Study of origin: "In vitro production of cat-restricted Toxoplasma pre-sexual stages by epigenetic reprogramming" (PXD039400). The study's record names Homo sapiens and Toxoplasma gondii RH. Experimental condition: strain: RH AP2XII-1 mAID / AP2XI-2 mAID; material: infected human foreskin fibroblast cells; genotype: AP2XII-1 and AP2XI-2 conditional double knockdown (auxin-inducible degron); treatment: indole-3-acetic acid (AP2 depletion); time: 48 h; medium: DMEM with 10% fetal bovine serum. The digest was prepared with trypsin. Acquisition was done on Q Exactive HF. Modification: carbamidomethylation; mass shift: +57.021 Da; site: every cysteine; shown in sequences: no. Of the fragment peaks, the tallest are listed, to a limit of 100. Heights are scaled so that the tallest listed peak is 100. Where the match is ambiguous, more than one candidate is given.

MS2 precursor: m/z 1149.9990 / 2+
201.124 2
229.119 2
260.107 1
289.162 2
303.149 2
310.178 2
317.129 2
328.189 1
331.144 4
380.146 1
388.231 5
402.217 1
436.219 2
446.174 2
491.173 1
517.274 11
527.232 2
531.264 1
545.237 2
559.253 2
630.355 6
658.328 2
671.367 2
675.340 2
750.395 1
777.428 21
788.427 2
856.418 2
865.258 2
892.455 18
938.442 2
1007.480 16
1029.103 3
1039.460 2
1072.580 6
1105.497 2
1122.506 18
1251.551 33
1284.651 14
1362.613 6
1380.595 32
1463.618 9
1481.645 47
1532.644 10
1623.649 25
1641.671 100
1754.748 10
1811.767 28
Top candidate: EVVCGICTEEDDDFIEVNR - near certain, 99%
Mods: only the fixed ones | Mass error: +2.4 ppm | Matched intensity: 86% | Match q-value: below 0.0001 | Protein match: fructose-bisphosphatase (BN1205_004290, A0A0F7VES8) | Residues: 121-139 | Order not fixed by the main ion series: E1-V2, N18-R19
Peak labels: a2 at 201.124, b2 at 229.119, internal VC at 260.107, y2 at 289.162, b3-H2O at 310.178, internal VCG at 317.129, b3 at 328.189, internal CGI at 331.144, y3 at 388.231, internal CGIC at 491.173, y4 at 517.274, b5-H2O at 527.232, b5 at 545.237, y5 at 630.355, b6 at 658.328, y6 at 777.428, y7 at 892.455, y8 at 1007.480, y9 at 1122.506, y10 at 1251.551, y11 at 1380.595, y12-H2O at 1463.618, y12 at 1481.645, y13-H2O at 1623.649, y13 at 1641.671, y14 at 1754.748, y15 at 1811.767